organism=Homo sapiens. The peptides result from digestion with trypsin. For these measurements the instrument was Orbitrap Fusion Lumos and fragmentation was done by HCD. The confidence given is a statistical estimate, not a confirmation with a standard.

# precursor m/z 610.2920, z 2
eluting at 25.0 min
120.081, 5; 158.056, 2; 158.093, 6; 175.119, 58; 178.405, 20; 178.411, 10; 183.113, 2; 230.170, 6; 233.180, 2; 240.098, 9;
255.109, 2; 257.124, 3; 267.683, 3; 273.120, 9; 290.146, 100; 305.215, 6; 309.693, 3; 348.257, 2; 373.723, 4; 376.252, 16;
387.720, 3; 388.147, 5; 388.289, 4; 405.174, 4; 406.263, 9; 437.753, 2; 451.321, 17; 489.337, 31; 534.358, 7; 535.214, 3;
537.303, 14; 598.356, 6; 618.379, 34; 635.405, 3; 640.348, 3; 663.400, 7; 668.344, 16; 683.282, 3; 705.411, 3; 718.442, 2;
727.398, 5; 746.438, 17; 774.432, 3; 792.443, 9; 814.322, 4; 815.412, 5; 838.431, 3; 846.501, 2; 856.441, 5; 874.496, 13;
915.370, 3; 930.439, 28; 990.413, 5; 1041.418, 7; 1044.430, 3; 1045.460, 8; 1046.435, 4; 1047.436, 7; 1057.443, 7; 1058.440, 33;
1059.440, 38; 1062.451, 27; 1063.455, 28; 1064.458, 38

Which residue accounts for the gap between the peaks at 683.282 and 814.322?
The spacing comes out at 131.040. That corresponds to methionine (M), residue mass 131.040.

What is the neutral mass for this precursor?
First m/z − 1.00728, then × 2: 1218.569 Da.

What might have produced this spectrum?
1. (tmtpro)-TMMFDDR (confidence 0.99)

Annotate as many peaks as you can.
175.119 = y1+; 290.146 = y2+; 405.174 = y3+; 683.282 = y5+; 814.322 = y6+; 406.263 = b1+; 537.303 = b2+; 668.344 = b3+; 815.412 = b4+; 930.439 = b5+; 1045.460 = b6+; 158.093 = y1-NH3+; 273.120 = y2-NH3+; 388.147 = y3-NH3+; 535.214 = y4-NH3+; 640.348 = a3+; 120.081 = imm(F); 305.215 = whole tag

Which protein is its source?
Heterogeneous nuclear ribonucleoprotein K (HNRNPK, P61978), residues 240 to 246.

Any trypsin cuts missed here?
Zero.